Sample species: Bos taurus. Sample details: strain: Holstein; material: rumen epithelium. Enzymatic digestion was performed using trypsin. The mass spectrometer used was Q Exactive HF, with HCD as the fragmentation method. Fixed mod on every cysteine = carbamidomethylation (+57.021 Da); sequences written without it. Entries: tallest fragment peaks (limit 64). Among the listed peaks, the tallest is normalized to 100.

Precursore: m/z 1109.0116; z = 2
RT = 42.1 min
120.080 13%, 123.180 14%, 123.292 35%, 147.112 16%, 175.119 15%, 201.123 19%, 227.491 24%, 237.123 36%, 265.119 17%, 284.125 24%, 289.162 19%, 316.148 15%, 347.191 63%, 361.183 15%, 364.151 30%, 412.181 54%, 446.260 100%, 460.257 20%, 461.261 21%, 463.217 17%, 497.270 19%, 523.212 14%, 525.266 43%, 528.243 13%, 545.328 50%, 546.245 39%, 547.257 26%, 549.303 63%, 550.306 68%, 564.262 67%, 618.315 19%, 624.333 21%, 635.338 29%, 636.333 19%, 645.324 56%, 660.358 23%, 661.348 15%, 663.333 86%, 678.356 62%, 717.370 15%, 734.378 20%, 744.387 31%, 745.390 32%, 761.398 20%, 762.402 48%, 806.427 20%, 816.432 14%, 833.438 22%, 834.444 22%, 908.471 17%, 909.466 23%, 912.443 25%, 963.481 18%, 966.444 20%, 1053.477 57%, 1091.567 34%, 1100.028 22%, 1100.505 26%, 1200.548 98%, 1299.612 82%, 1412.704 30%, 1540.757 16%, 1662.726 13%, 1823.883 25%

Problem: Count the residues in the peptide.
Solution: It has 19 residues.

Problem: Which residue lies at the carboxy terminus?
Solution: R, arginine.

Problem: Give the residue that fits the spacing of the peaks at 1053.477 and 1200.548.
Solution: Observed difference: 147.071. Matching residue: phenylalanine (F). Residue mass: 147.068.

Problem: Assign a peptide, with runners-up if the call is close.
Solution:
1. TYEPGEQIVFSCQPGYVSR | near certain

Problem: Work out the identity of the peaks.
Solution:
120.080,immonium F
175.119,y1
237.123,a2
265.119,b2
284.125,internal EPG
412.181,internal PGEQ
525.266,internal PGEQI
624.333,internal PGEQIV
660.358,y6-H2O
678.356,y6
806.427,y7
912.443,y16^2
966.444,y8
1053.477,y9
1100.028,precursor-H2O^2
1100.505,precursor-NH3^2
1200.548,y10
1299.612,y11
1412.704,y12
1540.757,y13
1823.883,y16

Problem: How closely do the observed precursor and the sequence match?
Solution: The calculated m/z is 1109.0177, so the error is -5.5 ppm.

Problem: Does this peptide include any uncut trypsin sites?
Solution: Count: 0.

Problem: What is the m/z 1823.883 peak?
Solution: m/z 1823.883 is due to y16, that is, the last 16 residues (PGEQIVFSCQPGYVSR), charge 1+.

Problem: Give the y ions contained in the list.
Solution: y1, y6, y7, y8, y9, y10, y11, y12, y13 and y16.